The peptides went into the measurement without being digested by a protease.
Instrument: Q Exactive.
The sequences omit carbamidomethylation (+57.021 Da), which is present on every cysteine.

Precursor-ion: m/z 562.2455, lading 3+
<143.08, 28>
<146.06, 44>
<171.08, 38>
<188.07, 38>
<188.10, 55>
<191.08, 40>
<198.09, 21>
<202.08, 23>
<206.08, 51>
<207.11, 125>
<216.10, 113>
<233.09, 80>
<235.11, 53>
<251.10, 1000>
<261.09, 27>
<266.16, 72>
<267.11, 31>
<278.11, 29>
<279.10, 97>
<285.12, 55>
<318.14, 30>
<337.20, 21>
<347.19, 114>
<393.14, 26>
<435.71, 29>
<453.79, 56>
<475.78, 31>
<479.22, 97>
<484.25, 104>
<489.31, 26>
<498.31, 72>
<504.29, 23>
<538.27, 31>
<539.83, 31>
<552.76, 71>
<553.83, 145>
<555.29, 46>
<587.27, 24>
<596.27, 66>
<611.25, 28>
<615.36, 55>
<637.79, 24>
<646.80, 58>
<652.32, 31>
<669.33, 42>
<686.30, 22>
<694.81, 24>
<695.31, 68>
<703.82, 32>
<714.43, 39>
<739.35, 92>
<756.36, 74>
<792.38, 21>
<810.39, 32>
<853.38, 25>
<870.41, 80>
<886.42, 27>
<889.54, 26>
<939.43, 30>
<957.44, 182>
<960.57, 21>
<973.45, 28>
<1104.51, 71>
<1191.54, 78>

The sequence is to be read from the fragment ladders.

At charge 3+, a precursor m/z of 562.2455 gives a neutral mass of 1683.715 Da.

y ions read from the C-terminal end; the starting point is water plus a proton (19.018):
y? 347.19: +328.17 = an unassigned stretch
y? 484.25: +137.06 = H
y? 555.29: +71.04 = A
y? 669.33: +114.04 = N
y? 756.36: +87.03 = S
y? 870.41: +114.05 = N
y? 957.44: +87.03 = S
y? 1104.51: +147.07 = F
y? 1191.54: +87.03 = S
Spacing between the final y ion and MH+: 493.18 = an unassigned stretch

b fragments, read from the N-terminus, starting with one proton (1.007):
b2 279.10: +278.09 = a gap (could be D + Y, or F + M, or M + M(+15.99), in either order)
b3 393.14: +114.04 = N

Between the cleavages of b 393.14 and y 1191.54, by the precursor mass: 101.05 = T

These steps get as far as [278.09 Da]NTSFSNSNAH[328.17 Da], leaving the gaps open.

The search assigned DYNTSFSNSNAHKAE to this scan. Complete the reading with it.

278.09 = DY (calculated 278.090)
328.17 = KAE (calculated 328.175)
Calculated mass 1683.712 Da; observed 1683.715 Da.

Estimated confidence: secure
Marked peaks:
251.10,a2
957.44,y9
207.11,internal SF-CO
347.19,y3
216.10,internal NT
484.25,y4
479.22,y9++
279.10,b2
870.41,y8
1191.54,y11
756.36,y7
266.16,internal HK
552.76,y10++
1104.51,y10
695.31,y13-NH3++
596.27,y11++
646.80,y12++
188.10,internal NT-CO
235.11,internal SF
555.29,y5
669.33,y6
703.82,y13++
939.43,y9-H2O
278.11,internal YN
435.71,y8++
261.09,b2-H2O
393.14,b3
853.38,y8-NH3
637.79,y12-H2O++
587.27,y11-H2O++
694.81,y13-H2O++
202.08,internal SN
198.09,internal NT-H2O
337.20,internal AHK